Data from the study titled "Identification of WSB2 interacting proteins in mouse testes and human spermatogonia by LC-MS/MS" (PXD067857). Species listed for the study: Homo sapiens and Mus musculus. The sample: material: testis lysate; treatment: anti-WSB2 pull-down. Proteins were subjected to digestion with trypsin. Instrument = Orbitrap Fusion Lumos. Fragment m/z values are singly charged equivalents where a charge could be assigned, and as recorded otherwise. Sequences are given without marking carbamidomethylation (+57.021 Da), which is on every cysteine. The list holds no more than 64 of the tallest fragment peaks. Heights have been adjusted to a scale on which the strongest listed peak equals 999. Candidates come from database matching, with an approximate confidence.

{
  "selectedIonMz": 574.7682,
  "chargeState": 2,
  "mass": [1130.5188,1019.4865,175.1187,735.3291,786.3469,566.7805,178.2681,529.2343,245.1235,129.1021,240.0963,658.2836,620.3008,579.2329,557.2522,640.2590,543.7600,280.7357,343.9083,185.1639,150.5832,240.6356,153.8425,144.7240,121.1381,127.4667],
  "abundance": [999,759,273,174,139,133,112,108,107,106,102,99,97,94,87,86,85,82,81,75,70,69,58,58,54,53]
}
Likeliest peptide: EQRDEQTSR (high)
PTMs: none
Molecular formula: C43H73N17O20
Calculated monoisotopic mass: 1147.5218 Da
Error: +0.1 ppm
Bonds covered: 6 of 8
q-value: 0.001
Termini: one end was not made by the enzyme
Peak assignments: 175.1187 y1; 620.3008 y5; 735.3291 y6; 1019.4865 y8; 529.2343 b4; 658.2836 b5; 786.3469 b6; 245.1235 y2-NH3; 240.0963 b2-H2O; 640.2590 b5-H2O